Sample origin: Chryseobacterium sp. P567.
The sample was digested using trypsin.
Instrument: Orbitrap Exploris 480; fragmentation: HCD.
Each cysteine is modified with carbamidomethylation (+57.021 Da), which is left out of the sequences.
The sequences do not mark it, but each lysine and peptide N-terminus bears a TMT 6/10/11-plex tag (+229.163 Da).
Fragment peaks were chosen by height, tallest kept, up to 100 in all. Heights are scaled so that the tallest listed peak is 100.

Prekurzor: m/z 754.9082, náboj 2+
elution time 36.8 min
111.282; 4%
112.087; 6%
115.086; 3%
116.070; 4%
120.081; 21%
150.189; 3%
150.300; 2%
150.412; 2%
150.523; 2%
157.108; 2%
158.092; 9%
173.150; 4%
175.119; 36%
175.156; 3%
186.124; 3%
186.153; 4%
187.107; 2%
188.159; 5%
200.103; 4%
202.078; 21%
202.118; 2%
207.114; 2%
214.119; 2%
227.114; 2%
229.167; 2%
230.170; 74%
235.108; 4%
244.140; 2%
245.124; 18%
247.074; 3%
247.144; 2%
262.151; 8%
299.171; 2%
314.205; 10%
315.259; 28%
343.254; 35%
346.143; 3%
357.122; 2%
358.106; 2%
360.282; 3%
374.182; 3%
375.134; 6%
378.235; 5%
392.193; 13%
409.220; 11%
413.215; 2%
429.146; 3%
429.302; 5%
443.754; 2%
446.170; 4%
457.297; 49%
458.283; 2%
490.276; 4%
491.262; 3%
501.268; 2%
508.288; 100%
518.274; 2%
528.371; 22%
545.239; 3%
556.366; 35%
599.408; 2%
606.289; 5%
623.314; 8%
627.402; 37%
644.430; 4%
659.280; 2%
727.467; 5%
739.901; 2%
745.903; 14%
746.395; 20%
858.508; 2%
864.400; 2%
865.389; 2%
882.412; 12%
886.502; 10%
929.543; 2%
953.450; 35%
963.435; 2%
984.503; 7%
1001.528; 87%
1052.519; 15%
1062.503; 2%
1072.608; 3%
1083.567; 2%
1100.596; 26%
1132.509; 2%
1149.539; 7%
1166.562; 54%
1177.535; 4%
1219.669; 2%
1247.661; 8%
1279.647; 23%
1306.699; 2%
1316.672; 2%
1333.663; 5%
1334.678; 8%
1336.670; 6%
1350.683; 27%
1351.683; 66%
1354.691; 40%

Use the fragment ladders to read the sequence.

Neutral precursor mass: 1507.802 Da, from m/z 754.9082 at charge 2+.

y ladder, read from the C-terminal end, beginning with water plus a proton (19.018):
y1 175.119: +156.101 = R
y2 262.151: +87.032 = S
y3 409.220: +147.069 = F
y4 508.288: +99.068 = V
y5 623.314: +115.026 = D
y7 882.412: +259.098 = maybe C(+57.02) + V, or M + Q; order not shown
y8 953.450: +71.038 = A
y9 1052.519: +99.069 = V
y10 1166.562: +114.043 = N
What is left from the last y ion to MH+: 342.25 = L/I with the terminal +229.16

b series, reading in from the N-terminus, initial value a proton (1.007):
b1 343.254: +342.247 = L/I with the terminal +229.16
b2 457.297: +114.043 = N
b3 556.366: +99.069 = V
b4 627.402: +71.036 = A
b6 886.502: +259.100 = maybe C(+57.02) + V, or M + Q; order not shown
b7 1001.528: +115.026 = D
b8 1100.596: +99.068 = V
b9 1247.661: +147.065 = F
Gap from the last b ion to MH+ - H2O: 243.14 = maybe R + S; order not shown

What the steps support is LNVA[259.100 Da]DVFSR; they leave the rest open. Mass does not tell L from I, so L stands for either.

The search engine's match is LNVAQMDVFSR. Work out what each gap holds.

259.100: QM, 259.099 by calculation
Its calculated mass is 1507.802 Da, and the precursor gives 1507.802.

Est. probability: 99%
Peak annotations:
112.087 → imm. R-NH3
120.081 → imm. F
157.108 → y1-H2O
158.092 → y1-NH3
175.119 → y1
186.124 → internal NV-CO
200.103 → internal AQ
207.114 → internal FS-CO
214.119 → internal NV
230.170 → cleaved tag
235.108 → internal FS
244.140 → y2-H2O
245.124 → y2-NH3
247.074 → internal MD
247.144 → internal VF
262.151 → y2
299.171 → internal VAQ
315.259 → a1
343.254 → b1
346.143 → internal MDV
375.134 → internal QMD
392.193 → y3-NH3
409.220 → y3
413.215 → internal NVAQ
429.302 → a2
446.170 → internal AQMD
457.297 → b2
490.276 → y4-H2O
491.262 → y4-NH3
508.288 → y4
528.371 → a3
556.366 → b3
599.408 → a4
606.289 → y5-NH3
623.314 → y5
627.402 → b4
745.903 → precursor-H2O 2+
746.395 → precursor-NH3 2+
858.508 → a6
864.400 → y7-H2O
865.389 → y7-NH3
882.412 → y7
886.502 → b6
953.450 → y8
984.503 → b7-NH3
1001.528 → b7
1052.519 → y9
1072.608 → a8
1083.567 → b8-NH3
1100.596 → b8
1149.539 → y10-NH3
1166.562 → y10
1219.669 → a9
1247.661 → b9